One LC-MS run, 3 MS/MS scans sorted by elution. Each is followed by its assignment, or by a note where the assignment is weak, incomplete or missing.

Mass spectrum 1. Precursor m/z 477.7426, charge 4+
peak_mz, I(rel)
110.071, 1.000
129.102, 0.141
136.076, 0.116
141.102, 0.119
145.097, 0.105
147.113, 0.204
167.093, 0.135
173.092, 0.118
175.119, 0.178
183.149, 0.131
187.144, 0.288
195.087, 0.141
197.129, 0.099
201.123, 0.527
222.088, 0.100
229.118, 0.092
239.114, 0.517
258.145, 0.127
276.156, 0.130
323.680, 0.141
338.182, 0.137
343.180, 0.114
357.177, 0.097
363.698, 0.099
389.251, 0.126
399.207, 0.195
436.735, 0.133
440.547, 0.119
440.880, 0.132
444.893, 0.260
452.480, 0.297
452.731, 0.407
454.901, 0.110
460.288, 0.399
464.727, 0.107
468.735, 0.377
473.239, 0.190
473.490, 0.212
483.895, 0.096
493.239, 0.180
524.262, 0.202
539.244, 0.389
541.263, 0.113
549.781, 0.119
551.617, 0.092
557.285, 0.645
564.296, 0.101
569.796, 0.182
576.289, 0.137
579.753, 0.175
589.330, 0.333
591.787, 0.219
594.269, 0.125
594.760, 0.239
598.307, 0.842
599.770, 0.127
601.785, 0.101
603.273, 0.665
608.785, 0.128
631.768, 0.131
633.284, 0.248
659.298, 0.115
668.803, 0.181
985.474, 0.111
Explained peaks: 175.12 (y1) | 389.25 (y3) | 460.29 (y4) | 589.33 (y5) | 363.70 (y6++) | 985.47 (y8) | 493.24 (y8++) | 549.78 (y9++) | 598.31 (y10++) | 399.21 (y10+++) | 444.89 (y11+++) | 524.26 (y13+++) | 557.29 (y14+++) | 452.48 (y15++++) | 239.11 (b2) | 338.18 (b3) | 576.29 (b5) | 357.18 (b6++) | 591.79 (b10++) | 440.55 (b11+++) | 541.26 (y9-NH3++) | 473.24 (parent-H2O++++) | 473.49 (parent-NH3++++) | 145.10 (internal AT-CO) | 173.09 (internal AT) | 201.12 (internal VT) | 110.07 (imm. H) | 440.88 (b11+++ isotope) | 452.73 (y15++++ isotope)
Match: THVTHHPISD(cam)HEATLR
Probability: 35%
Lower-ranked matches: THVTHHPLSD(cam)HEATLR (35%); THVTHHPISDH(cam)EATLR (5%); none of these (25%)
Observed mass: 1906.941 Da

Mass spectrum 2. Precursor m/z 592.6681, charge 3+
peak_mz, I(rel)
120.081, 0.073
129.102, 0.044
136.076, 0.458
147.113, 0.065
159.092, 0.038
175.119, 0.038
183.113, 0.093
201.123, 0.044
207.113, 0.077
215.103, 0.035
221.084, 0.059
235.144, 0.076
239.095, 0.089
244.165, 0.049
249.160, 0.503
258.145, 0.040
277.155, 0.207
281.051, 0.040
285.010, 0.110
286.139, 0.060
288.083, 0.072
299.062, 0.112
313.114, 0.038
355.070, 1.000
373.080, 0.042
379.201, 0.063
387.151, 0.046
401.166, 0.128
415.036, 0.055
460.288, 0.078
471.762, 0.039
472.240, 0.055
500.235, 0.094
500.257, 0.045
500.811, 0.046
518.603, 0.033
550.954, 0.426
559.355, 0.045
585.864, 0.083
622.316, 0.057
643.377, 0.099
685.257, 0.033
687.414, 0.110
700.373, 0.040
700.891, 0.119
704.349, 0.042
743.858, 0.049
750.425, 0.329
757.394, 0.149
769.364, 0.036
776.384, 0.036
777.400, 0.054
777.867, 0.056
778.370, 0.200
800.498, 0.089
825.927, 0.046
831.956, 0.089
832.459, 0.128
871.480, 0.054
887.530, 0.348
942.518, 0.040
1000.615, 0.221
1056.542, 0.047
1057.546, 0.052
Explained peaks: 147.11 (y1) | 460.29 (y3) | 559.36 (y4) | 687.41 (y5) | 800.50 (y6) | 887.53 (y7) | 1000.62 (y8) | 500.81 (y8++) | 585.86 (y10++) | 643.38 (y11++) | 700.89 (y12++) | 750.43 (y13++) | 831.96 (y14++) | 277.16 (b2) | 776.38 (b7) | 129.10 (y1-H2O) | 258.15 (y2-NH3) | 249.16 (a2) | 183.11 (internal IS-H2O) | 201.12 (internal IS) | 215.10 (internal VD) | 286.14 (internal DGL) | 288.08 (internal DDG) | 387.15 (internal VDDG) | 401.17 (internal DDGL) | 136.08 (imm. Y) | 832.46 (y14++ isotope)
Match: IYVDDGLISLQVK(cam)QK
Probability: 75%
Lower-ranked matches: none of these (25%)
Observed mass: 1774.982 Da

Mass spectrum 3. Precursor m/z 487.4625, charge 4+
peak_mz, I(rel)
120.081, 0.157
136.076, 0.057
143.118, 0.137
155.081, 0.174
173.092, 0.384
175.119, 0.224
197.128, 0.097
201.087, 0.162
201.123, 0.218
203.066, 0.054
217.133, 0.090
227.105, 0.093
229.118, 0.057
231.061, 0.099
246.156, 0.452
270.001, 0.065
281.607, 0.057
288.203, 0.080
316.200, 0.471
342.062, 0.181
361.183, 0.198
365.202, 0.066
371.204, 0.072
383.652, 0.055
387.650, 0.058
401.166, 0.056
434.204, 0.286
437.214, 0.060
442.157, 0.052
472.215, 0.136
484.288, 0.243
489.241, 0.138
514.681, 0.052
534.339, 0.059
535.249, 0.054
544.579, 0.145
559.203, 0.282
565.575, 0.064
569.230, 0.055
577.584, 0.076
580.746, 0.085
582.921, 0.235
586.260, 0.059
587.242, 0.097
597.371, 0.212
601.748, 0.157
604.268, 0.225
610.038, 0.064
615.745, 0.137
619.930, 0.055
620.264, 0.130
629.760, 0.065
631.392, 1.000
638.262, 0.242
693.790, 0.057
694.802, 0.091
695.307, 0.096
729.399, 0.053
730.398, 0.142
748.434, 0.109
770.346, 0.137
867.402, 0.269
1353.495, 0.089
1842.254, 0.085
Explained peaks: 175.12 (y1) | 246.16 (y2) | 361.18 (y3) | 489.24 (y4) | 604.27 (y5) | 580.75 (y9++) | 638.26 (y10++) | 694.80 (y11++) | 201.09 (b2) | 472.22 (y4-NH3) | 586.26 (y5-H2O) | 587.24 (y5-NH3) | 442.16 (b5-H2O) | 173.09 (a2) | 136.08 (imm. Y) | 695.31 (y11++ isotope)
Match: AEDGSVIDYELIDQDAR and a calcium ion in place of two protons (+37.947 Da), position not fixed by the fragments
Probability: 90%
Protein: Annexin A2 (ANXA2, P07355) | Observed mass: 1945.821 Da

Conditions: Sample: Homo sapiens. The sample: material: PBMC-derived macrophages; treatment: IFN-gamma; dose: 10 ng/mL; time: 48 h; medium: RPMI-1640 with 5% human serum and M-CSF. Digestion was done with trypsin. Acquisition: HCD on Orbitrap Exploris 480.